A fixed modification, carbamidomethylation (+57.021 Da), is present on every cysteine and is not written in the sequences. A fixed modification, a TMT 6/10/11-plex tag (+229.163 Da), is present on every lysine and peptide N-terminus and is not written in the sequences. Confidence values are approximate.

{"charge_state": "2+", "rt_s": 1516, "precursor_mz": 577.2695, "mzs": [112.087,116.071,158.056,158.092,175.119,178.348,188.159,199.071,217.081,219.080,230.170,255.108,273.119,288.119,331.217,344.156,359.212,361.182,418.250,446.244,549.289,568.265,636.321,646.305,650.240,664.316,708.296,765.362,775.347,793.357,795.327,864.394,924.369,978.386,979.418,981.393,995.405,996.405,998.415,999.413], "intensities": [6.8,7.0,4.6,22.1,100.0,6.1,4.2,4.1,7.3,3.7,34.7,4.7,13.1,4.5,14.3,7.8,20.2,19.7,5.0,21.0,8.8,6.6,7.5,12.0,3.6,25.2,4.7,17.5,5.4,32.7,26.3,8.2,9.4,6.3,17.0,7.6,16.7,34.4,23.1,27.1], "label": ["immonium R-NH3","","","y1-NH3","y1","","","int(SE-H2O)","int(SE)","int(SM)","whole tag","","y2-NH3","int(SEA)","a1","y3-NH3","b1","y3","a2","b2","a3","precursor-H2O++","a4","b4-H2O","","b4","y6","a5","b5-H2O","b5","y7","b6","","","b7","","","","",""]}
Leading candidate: ESMSEADR
How sure: 0.99
Modified residues: only the fixed ones | Chemical formula: C42[13C]4H77N12[15N]O19S | Mass error: -3.4 ppm | Explained intensity: 75% | Backbone bonds with an ion: 6 of 7 | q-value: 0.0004 | Protein: Histone-lysine N-methyltransferase EHMT1 (EHMT1, Q9H9B1) | Organism: Homo sapiens | Neutral mass: 1152.524 Da

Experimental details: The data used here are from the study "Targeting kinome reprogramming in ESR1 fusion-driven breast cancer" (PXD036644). The study covers Homo sapiens and Mus musculus. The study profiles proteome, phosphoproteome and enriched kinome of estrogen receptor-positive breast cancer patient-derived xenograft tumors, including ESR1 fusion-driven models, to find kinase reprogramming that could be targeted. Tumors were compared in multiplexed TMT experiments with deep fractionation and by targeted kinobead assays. Conditions of this sample: material: patient-derived xenograft tumor; clinical group: ER-positive breast cancer; fraction: 04. The proteins were cleaved with trypsin. Precursors were fragmented using HCD; instrument: LTQ Orbitrap.